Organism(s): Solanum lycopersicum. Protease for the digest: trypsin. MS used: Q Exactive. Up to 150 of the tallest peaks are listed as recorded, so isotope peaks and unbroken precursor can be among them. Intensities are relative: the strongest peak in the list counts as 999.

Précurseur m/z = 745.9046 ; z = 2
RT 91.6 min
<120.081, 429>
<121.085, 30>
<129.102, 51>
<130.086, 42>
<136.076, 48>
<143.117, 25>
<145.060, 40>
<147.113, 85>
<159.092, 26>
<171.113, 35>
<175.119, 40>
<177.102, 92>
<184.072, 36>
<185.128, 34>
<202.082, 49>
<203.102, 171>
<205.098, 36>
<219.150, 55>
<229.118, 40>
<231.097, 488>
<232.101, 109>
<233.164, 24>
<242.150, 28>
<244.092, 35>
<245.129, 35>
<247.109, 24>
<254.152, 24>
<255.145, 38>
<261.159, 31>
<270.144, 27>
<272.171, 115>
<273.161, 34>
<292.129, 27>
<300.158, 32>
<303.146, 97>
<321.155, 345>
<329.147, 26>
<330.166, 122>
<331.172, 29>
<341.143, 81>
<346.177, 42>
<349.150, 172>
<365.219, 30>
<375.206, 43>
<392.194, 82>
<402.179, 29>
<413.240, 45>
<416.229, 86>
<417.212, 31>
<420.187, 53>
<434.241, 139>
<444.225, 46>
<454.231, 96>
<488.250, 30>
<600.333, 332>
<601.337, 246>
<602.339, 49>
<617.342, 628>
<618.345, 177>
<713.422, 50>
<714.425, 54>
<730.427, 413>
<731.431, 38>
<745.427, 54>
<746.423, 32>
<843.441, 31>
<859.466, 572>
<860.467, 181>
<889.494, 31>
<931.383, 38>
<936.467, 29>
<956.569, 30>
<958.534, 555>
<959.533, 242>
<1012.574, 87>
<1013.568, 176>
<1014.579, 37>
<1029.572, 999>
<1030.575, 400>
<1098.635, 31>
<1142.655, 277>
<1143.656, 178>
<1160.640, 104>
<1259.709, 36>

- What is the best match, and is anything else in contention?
  GSGFIAVEIPFTPR (almost certain)

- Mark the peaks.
  * 120.081 = Imm-F
* 121.085 = Imm-F iso1
* 143.117 = internal AV-CO
* 145.060 = b(2)
* 171.113 = internal AV
* 175.119 = y(1)
* 177.102 = internal GF-CO
* 184.072 = b(3)-H2O
* 185.128 = internal IA
* 202.082 = b(3)
* 205.098 = internal GF
* 229.118 = internal VE
* 233.164 = internal FI-CO
* 245.129 = internal PF
* 255.145 = y(2)-NH3
* 261.159 = internal FI
* 272.171 = y(2)
* 292.129 = internal SGF
* 321.155 = a(4)
* 346.177 = internal PFT
* 349.150 = b(4)
* 413.240 = internal IAVE
* 444.225 = b(5)-H2O
* 617.342 = y(5)
* 618.345 = y(5) iso1
* 730.427 = y(6)
* 731.431 = y(6) iso1
* 859.466 = y(7)
* 860.467 = y(7) iso1
* 958.534 = y(8)
* 959.533 = y(8) iso1
* 1029.572 = y(9)
* 1030.575 = y(9) iso1
* 1142.655 = y(10)
* 1143.656 = y(10) iso1

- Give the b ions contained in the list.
  b2, b3 and b4.

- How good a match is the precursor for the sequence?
  The theoretical m/z is 745.9037, which gives an error of +1.2 ppm.